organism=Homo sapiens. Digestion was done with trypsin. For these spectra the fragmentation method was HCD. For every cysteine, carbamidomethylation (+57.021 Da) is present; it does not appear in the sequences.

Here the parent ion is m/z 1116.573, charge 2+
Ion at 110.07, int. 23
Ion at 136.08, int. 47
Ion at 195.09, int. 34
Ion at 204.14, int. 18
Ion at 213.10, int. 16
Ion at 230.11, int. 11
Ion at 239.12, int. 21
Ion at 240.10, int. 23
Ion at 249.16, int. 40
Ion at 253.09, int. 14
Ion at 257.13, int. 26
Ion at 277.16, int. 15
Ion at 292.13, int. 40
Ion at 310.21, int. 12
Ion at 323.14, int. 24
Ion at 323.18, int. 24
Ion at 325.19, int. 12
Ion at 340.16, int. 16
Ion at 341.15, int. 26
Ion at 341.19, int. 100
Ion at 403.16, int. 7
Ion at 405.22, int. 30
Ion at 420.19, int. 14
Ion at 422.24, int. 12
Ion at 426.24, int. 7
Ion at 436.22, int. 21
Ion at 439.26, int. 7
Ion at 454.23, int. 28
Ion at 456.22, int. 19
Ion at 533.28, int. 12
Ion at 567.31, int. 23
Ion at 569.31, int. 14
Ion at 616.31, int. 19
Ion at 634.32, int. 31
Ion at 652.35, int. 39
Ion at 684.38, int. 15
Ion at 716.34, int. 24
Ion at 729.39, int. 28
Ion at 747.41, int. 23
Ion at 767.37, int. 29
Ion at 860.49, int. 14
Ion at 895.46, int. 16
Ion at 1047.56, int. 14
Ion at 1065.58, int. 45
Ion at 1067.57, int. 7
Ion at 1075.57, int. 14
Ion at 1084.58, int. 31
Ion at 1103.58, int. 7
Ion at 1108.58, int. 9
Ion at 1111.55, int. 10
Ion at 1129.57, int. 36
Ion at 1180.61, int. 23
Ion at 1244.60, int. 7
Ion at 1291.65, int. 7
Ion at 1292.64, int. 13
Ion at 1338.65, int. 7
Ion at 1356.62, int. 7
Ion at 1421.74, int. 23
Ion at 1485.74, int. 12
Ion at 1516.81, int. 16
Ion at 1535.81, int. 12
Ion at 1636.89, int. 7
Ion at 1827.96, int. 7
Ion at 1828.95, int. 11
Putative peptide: LYQQTLLQDGLKDM[+15.9949]LDHGK - 99%
Intensity explained: 71%
Neutral mass: 2231.131 Da
Order not fixed by the main ion series: L1-Y2, G10-D13, G18-K19
Identified fragments: imm(H) 110.07; imm(Y) 136.08; internal HG 195.09; y2 204.14; internal QT 230.11; a2 249.16; internal DH 253.09; internal QQ 257.13; b2 277.16; internal YQ 292.13; y3-H2O 323.18; y3 341.19; b3 405.22; internal YQQ 420.19; y4 456.22; b4 533.28; y5 569.31; b5-H2O 616.31; b5 634.32; y6-CH4SO 652.35; y6 716.34; b6-H2O 729.39; b6 747.41; y7-CH4SO 767.37; b7 860.49; y8-CH4SO 895.46; y10-CH4SO 1065.58; p-CH4SO²⁺ 1084.58; b9 1103.58; y10 1129.57; y11-CH4SO 1180.61; y11 1244.60; y13-CH4SO 1421.74; y13 1485.74; b13 1516.81; b16-CH4SO 1827.96; b16-CH4SO 13C 1828.95